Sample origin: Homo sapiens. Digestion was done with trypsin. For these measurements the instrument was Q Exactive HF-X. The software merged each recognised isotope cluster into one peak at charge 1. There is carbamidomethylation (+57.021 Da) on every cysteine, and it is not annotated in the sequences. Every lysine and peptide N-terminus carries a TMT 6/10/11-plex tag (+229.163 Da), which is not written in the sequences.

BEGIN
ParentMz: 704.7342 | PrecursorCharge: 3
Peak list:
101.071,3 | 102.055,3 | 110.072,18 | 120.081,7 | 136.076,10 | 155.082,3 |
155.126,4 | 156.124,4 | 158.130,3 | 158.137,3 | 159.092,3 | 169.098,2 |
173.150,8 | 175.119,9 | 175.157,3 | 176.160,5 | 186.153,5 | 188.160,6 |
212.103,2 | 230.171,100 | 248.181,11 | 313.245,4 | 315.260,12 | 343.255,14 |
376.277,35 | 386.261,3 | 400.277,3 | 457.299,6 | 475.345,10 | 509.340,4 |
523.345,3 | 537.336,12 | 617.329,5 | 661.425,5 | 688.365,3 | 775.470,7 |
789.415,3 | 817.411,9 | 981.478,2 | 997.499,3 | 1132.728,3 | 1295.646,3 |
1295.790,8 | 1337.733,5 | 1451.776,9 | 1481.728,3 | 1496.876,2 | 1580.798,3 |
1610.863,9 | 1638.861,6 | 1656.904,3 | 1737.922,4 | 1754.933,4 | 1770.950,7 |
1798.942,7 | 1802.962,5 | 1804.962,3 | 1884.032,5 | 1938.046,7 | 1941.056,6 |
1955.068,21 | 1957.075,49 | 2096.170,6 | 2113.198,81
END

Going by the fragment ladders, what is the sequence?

The neutral mass calculated from the precursor m/z 704.7342 and charge 3+ is 2111.181 Da.

y series, read from the C-terminus, starting from water plus a proton (19.018):
y1 376.277: +357.259 = K(+229.16)
y2 475.345: +99.068 = V
y3 661.425: +186.080 = W
y4 775.470: +114.045 = N
y5 1132.728: +357.258 = K(+229.16)
y6 1295.790: +163.062 = Y
Gap from the last y ion to MH+: 816.40 = an unread stretch

b series read N-terminus first; origin at a proton (1.007):
b1 343.255: +342.248 = L/I with the terminal +229.16
b2 457.299: +114.044 = N
b3 617.329: +160.030 = C(+57.02)
b4 688.365: +71.036 = A
b5 817.411: +129.046 = E
b7 1337.733: +520.322 = a gap (could be K(+229.16) + Y, in either order)
b8 1451.776: +114.043 = N
Remainder from the last b ion to MH+ minus water: 642.40 = an unread stretch

Record: peptide LNCAEYKNWVK, matched; mass 2111.181 Da, calculated. Caveat: nothing in these steps tells L from I.

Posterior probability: 99%
Peak labels: Imm-E 102.055; Imm-Y 136.076; Imm-W 159.092; whole tag 230.171; a1 315.260; b1 343.255; y1 376.277; b2 457.299; y2 475.345; b3 617.329; y3 661.425; b4 688.365; y4 775.470; a5 789.415; b5 817.411; y5 1132.728; y6 1295.790; b7 1337.733; b8 1451.776